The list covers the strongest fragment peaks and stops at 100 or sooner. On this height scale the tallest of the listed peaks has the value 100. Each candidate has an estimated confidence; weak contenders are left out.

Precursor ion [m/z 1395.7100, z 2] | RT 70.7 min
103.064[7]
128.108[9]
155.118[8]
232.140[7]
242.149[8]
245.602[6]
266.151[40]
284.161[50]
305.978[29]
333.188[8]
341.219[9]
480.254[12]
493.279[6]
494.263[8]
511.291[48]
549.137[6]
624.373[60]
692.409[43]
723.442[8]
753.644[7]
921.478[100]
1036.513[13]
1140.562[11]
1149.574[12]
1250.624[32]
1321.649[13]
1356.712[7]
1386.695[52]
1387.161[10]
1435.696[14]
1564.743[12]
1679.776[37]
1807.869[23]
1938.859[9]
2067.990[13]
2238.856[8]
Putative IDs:
1. (+42.01)-LQLNIVEMKDENATLDGGDVLFTGR (85%)
Modifications: acetylation on the N-terminus; Elemental formula: C120H196N32O42S; Intensity explained: 87%; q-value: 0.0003; Organism: Homo sapiens; Precursor neutral mass: 2789.405 Da
Marked peaks: 128.108 [a1]; 232.140 [y2]; 242.149 [int QL]; 266.151 [b2-H2O]; 284.161 [b2]; 333.188 [y3]; 341.219 [int LNI]; 480.254 [y4]; 493.279 [b4-H2O]; 494.263 [b4-NH3]; 511.291 [b4]; 624.373 [b5]; 692.409 [y6]; 723.442 [b6]; 921.478 [y9]; 1036.513 [y10]; 1140.562 [y21++]; 1149.574 [y11]; 1250.624 [y12]; 1321.649 [y13]; 1386.695 [precursor-H2O++]; 1435.696 [y14]; 1564.743 [y15]; 1679.776 [y16]; 1807.869 [y17]; 2067.990 [y19]

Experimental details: This sample is of Homo sapiens origin. Recorded for this sample: run type: fraction series; material: kidney cortex biopsy, pooled; fraction: gel slice 16. The proteins underwent trypsin digestion. Instrument used: Q Exactive HF.